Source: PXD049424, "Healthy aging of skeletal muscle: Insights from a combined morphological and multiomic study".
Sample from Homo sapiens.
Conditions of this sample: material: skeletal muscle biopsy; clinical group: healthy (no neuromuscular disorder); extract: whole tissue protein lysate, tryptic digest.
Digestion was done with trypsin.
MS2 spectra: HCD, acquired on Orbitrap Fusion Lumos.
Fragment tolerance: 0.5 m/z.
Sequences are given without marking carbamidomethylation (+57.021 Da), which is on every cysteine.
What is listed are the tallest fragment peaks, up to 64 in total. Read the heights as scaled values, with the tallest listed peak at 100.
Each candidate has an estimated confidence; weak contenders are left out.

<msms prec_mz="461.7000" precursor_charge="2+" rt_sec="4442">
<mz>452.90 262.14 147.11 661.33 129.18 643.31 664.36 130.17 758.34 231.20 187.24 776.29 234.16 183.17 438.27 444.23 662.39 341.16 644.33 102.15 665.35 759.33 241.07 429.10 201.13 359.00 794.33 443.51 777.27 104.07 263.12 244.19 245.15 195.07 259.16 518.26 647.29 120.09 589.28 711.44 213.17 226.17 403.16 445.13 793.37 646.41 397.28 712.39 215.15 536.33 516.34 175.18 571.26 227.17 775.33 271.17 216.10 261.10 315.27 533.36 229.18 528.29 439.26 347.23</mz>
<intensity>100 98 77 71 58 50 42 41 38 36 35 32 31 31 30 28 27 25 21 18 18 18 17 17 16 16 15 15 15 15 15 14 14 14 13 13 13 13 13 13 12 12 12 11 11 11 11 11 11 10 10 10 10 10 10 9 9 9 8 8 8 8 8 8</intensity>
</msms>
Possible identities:
1) EEMRDDK (confident, 99%)
Calculated monoisotopic mass: 921.3862 Da
Precursor error: -0.8 ppm
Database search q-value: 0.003
From protein: Myosin-2 (MYH2, Q9UKX2)
Position in protein: 780-786
Termini: one end was not made by the enzyme
Order not shown by the fragments: R4-D5
Peak annotations: 102.15 -> a1, 104.07 -> immonium M, 129.18 -> y1-H2O, 147.11 -> y1, 231.20 -> a2, 241.07 -> b2-H2O, 259.16 -> b2, 262.14 -> y2, 397.28 -> y6++, 452.90 -> precursor-H2O++, 528.29 -> b4-H2O, 533.36 -> y4, 647.29 -> y5-NH3, 661.33 -> b5, 662.39 -> b5 13C, 664.36 -> y5, 665.35 -> y5 13C, 775.33 -> y6-H2O, 776.29 -> b6, 777.27 -> b6 13C, 793.37 -> y6